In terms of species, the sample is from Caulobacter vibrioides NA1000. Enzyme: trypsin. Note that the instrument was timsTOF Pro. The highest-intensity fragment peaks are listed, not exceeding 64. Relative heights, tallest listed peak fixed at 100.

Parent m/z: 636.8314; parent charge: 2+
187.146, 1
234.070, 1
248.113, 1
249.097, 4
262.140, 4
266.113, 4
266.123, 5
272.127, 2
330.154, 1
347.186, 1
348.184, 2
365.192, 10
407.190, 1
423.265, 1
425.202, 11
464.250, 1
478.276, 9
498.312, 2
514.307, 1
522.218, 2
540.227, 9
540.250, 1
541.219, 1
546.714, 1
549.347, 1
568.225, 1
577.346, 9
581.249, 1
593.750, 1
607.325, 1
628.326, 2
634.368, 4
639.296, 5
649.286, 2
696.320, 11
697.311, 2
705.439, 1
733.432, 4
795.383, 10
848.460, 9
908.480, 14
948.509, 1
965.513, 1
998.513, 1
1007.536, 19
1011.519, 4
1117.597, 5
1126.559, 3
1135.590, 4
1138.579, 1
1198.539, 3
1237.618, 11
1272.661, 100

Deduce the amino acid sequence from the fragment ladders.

Precursor record: m/z 636.8314 | charge 2+ | neutral mass 1271.648 Da.

y series | from C-terminus | start H2O + H+ (19.018):
y2 262.140: +243.122 = possibly D + K, or R + S
y3 425.202: +163.062 = Y
y4 540.227: +115.025 = D
y5 639.296: +99.069 = V
y6 696.320: +57.024 = G
y7 795.383: +99.063 = V
y8 908.480: +113.097 = L/I
y9 1007.536: +99.056 = V
y10 1135.590: +128.054 = Q
From the last y ion to the intact peptide (MH+): 137.07 = H

Beginning at a proton (1.007), read the b ions from the N-terminus:
b2 266.123: +265.116 = possibly H + Q
b3 365.192: +99.069 = V
b4 478.276: +113.084 = L/I
b5 577.346: +99.070 = V
b6 634.368: +57.022 = G
b7 733.432: +99.064 = V
b8 848.460: +115.028 = D
b9 1011.519: +163.059 = Y
b10 1126.559: +115.040 = D
Going from the last b ion to the whole peptide (MH+ minus water): 128.09 = K

We match the spectrum to HQVLVGVDYDK, calculated mass 1271.651 Da. The mass differences alone cannot distinguish L from I.

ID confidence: firm, 99%
Ions assigned: 1272.66 -> precursor | 1007.54 -> y9 | 908.48 -> y8 | 696.32 -> y6 | 425.20 -> y3 | 365.19 -> b3 | 795.38 -> y7 | 540.23 -> y4 | 848.46 -> b8 | 577.35 -> b5 | 478.28 -> b4 | 639.30 -> y5 | 266.12 -> b2 | 1117.60 -> y10-H2O | 249.10 -> b2-NH3 | 1135.59 -> y10 | 733.43 -> b7 | 1011.52 -> b9 | 634.37 -> b6 | 262.14 -> y2 | 1126.56 -> b10 | 628.33 -> precursor-NH3 2+ | 522.22 -> y4-H2O | 248.11 -> b2-H2O | 347.19 -> b3-H2O | 705.44 -> a7 | 549.35 -> a5 | 407.19 -> y3-H2O